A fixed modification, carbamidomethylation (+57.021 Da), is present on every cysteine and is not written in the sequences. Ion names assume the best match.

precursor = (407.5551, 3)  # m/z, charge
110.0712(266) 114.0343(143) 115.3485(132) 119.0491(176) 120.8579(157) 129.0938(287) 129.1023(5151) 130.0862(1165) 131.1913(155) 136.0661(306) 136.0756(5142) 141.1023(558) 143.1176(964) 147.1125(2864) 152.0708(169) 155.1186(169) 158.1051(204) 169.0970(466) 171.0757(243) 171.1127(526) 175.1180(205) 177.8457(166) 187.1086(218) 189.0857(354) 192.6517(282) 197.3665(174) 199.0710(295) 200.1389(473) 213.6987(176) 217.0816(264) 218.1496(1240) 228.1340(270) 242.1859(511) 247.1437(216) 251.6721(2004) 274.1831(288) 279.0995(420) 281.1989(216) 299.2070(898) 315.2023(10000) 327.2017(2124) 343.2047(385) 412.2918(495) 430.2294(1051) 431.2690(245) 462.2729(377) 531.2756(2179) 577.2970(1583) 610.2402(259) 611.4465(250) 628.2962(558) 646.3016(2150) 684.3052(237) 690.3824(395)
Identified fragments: 129.10 -> y1-H2O; 130.09 -> y1-NH3; 136.08 -> imm. Y; 141.10 -> internal PA-CO; 143.12 -> internal AV-CO; 147.11 -> y1; 158.11 -> y3^2; 169.10 -> internal PA; 171.11 -> internal AV; 189.09 -> internal DT-CO; 199.07 -> internal DT-H2O; 200.14 -> y2-H2O; 217.08 -> internal DT; 218.15 -> y2; 242.19 -> b2; 279.10 -> internal YD; 299.21 -> internal KAV; 315.20 -> y3; 412.29 -> b4; 430.23 -> y4; 462.27 -> internal KAVY; 531.28 -> y5; 628.30 -> y6-H2O; 646.30 -> y6; 690.38 -> b6
Top candidate: IKAVYDTN[Deamidated]PAK
How sure: 99%
Calculated mass: 1219.6449 Da
Cleavages seen: 8 of 10
Protein: Glycolipid transfer protein (GLTP, Q9NZD2)
Protein's organism: Homo sapiens

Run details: Sample: Homo sapiens. The enzyme used for digestion was trypsin. Fragmentation = HCD.